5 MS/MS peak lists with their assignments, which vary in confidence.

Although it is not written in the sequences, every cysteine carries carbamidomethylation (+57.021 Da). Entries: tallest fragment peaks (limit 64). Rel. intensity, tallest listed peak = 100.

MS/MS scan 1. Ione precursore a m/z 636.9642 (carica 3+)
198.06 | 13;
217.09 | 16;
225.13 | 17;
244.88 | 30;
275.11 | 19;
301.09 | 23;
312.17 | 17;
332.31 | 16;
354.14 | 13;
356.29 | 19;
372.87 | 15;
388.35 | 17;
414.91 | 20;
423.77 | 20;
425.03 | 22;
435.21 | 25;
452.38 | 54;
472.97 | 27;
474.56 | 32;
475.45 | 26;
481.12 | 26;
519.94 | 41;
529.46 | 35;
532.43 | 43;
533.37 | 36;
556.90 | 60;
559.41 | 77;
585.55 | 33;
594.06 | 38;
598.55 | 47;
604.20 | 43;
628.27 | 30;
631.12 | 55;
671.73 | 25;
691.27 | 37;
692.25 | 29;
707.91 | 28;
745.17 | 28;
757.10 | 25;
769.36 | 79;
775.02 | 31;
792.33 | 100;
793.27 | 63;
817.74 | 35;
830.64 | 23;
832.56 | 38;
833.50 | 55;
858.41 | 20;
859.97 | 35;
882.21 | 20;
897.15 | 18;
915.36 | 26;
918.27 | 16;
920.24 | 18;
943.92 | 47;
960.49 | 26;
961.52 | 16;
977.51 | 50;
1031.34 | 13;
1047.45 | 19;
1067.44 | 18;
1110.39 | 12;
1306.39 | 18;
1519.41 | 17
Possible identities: {"DEKNDN(deam)GASGQTSESIKK": "75%", "DEKN(deam)DNGASGQTSESIKK": "20%"}
The peaks do not settle the modification site.
Protein match: SAFB-like transcription modulator (SLTM, Q9NWH9)
Annotated peaks for the leading candidate:
y2 +KK 275.11
y3 +I 388.35
y5 +ES 604.20
y6 +S 691.27
y7 +T 792.33
y8 +Q 920.24
y9 +G 977.51
y10++ +S 532.43
y15++ 769.36
y16++ +K 832.56
y17++ +E 897.15
y17+++ 598.55
b2 +DE 244.88
b11++ 559.41
b16++ 817.74
b17++ +K 882.21
y10-NH3 1047.45
b7-NH3 757.10
a2 217.09
prec-H2O+++ 631.12
y7 isotope 793.27

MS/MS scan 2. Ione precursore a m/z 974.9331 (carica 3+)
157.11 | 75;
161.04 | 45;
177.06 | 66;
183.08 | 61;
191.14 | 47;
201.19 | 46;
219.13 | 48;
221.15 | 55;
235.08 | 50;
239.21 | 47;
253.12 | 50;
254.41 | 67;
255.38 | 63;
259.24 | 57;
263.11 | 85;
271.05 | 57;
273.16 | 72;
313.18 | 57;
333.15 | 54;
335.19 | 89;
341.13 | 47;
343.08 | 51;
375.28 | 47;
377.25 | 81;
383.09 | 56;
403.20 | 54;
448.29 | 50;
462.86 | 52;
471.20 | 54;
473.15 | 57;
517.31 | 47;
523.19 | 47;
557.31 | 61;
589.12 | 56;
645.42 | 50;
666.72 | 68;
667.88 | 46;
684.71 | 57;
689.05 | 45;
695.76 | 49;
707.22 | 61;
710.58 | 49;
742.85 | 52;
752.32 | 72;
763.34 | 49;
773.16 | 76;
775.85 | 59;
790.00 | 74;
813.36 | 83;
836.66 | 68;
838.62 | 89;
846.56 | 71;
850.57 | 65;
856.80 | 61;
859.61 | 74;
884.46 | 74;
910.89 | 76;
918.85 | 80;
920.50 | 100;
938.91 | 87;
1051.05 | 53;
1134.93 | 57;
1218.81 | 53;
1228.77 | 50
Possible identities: no confident match

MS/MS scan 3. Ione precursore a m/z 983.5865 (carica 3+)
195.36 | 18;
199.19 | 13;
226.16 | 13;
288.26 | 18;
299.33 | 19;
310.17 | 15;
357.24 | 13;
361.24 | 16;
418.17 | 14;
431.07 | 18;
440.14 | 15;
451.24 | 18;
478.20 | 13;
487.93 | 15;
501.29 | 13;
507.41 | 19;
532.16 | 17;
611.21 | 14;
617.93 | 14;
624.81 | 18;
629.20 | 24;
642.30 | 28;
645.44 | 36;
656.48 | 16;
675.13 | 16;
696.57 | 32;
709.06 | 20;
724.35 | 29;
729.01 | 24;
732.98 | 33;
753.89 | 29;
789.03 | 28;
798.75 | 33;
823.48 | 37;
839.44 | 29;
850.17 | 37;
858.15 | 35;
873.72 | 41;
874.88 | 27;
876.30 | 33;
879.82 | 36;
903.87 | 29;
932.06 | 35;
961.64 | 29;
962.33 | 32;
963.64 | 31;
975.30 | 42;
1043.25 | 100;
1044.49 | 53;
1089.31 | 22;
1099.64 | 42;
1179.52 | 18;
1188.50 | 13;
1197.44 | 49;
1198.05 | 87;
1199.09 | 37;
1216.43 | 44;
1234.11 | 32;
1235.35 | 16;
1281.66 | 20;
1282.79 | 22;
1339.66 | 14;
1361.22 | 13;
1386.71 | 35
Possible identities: {"IITGPAPVLPPAALRTPTPAGPTIM(ox)PLIR with an M+1 precursor": "45%"}
Annotated peaks:
y2 +IR 288.26
y5 +M(ox)PL 645.44
y9++ 507.41
y12 +TPA 1282.79
y23++ 1198.05
y24++ +A 1234.11
y27++ +TGP 1361.22
b14++ 656.48
b3-H2O 310.17
a2 199.19
a4 357.24

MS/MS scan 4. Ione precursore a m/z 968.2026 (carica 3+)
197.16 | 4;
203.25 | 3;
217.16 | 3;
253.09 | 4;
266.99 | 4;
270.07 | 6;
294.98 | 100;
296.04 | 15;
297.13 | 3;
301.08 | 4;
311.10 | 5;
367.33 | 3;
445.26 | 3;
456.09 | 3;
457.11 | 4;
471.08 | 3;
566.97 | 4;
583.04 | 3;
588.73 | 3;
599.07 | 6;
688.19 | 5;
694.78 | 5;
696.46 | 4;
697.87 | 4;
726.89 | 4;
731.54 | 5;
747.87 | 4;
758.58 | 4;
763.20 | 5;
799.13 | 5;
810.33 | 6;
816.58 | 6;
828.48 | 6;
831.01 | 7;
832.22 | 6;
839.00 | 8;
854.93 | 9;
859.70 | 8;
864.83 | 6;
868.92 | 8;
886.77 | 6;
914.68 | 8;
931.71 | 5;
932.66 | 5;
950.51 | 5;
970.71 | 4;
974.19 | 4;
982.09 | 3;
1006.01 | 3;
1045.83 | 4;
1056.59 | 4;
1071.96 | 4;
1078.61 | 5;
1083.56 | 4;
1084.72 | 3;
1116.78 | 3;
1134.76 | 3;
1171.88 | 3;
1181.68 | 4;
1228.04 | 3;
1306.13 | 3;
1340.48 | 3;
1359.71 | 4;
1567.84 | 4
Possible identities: no reliable match

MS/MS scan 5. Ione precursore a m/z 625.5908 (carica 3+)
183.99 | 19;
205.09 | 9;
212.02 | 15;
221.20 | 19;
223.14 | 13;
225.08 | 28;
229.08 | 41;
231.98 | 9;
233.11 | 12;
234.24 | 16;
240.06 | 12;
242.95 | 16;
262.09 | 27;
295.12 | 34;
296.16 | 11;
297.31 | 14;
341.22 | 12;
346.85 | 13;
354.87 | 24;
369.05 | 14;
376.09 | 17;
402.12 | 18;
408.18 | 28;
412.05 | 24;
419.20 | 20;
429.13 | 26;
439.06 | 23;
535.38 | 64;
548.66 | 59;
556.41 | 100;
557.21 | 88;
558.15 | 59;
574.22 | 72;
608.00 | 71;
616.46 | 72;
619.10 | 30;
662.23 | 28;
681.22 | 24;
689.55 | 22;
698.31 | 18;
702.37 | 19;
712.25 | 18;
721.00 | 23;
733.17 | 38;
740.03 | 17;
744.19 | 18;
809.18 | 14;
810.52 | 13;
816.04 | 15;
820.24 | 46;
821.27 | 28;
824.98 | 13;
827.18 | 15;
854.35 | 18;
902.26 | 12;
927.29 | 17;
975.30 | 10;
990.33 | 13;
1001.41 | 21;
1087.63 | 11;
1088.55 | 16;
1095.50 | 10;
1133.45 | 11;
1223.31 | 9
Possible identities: no reliable match

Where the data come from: Source organism: Homo sapiens. Myc-Trap pull-down of ONECUT2-myc, gel-enhanced in-gel tryptic digestion, 50-cm EASY-Spray C18 column, 1-h gradient, Orbitrap Fusion Lumos DDA, HCD with ion trap MS/MS. Digestion protease: trypsin. Run on Orbitrap Fusion Lumos. Fragments were measured at unit resolution, so match them within 0.5 m/z.